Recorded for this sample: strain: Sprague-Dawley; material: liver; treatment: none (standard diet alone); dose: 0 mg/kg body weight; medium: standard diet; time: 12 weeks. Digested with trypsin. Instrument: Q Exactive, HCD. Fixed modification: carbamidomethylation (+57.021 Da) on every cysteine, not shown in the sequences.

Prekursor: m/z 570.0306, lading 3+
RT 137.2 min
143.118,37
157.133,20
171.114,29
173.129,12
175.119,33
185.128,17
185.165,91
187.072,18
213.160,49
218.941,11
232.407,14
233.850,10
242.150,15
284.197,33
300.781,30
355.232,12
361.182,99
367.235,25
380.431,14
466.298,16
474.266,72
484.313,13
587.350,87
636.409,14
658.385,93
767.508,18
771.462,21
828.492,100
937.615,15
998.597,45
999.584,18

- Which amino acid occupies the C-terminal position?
  R (arginine).

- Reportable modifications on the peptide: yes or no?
  No.

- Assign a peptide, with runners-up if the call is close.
  1. LVALSLLGIGLALLGER, probability 99%

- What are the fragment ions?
  828.49 y8+, 361.18 y3+, 658.39 y6+, 185.17 a2+, 587.35 y5+, 474.27 y4+, 213.16 b2+, 998.60 y10+, 143.12 int(VA-CO), 175.12 y1+, 284.20 b3+, 171.11 int(VA), 771.46 y7+, 157.13 int(AL-CO), 187.07 int(GE), 767.51 b8+, 185.13 int(AL), 466.30 b5-H2O+, 242.15 int(GLA), 937.62 b10+, 484.31 b5+, 355.23 int(IGLA)

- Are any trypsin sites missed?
  No missed cleavages.

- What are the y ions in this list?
  y1, y3, y4, y5, y6, y7, y8 and y10.